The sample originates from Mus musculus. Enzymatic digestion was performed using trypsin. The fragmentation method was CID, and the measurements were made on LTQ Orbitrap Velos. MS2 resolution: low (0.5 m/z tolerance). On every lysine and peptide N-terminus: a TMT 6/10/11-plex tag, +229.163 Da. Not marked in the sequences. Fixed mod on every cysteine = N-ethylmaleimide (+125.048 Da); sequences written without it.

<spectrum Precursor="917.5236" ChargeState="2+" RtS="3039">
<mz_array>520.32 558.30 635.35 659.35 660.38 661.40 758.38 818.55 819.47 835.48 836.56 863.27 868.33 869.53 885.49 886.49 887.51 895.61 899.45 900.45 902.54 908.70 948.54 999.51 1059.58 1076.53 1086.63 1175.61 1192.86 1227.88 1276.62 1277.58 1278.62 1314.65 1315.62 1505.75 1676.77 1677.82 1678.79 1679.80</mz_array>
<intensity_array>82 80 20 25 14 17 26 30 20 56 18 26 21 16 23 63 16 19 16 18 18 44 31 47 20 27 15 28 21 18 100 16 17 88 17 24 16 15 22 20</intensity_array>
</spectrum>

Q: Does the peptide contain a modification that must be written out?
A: The answer is no.

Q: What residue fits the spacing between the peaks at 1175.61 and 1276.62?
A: Taking the difference yields 101.01, in agreement with threonine (T), residue mass 101.05.

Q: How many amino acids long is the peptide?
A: The peptide is 13 residues long.

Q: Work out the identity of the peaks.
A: 520.32 is y3 +SGK; 635.35 is y4 +D; 835.48 is y6 +SL; 948.54 is y7 +I; 1076.53 is y8 +Q; 1175.61 is y9 +V; 1276.62 is y10 +T; 1505.75 is y12 +ND; 558.30 is b3 +VND; 659.35 is b4 +T; 758.38 is b5 +V; 886.49 is b6 +Q; 999.51 is b7 +I; 1086.63 is b8 +S; 1314.65 is b10 +LD; 1059.58 is y8-NH3; 908.70 is parent-H2O 2+; 660.38 is b4 isotope; 836.56 is y6 isotope; 887.51 is b6 isotope; 1277.58 is y10 isotope; 1315.62 is b10 isotope

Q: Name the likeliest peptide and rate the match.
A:
* VNDTVQISLDSGK: almost certain, 99%

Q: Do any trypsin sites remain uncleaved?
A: The peptide contains none.

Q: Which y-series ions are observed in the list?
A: y3, y4, y6, y7, y8, y9, y10 and y12.

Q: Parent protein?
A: 40S ribosomal protein S4 (Rps4l, Q3V1Z5), residues 156 to 168.

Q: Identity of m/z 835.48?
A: Ion: y6. m/z: 835.48. Corresponds to the last 6 residues (SLDSGK), charge 1+.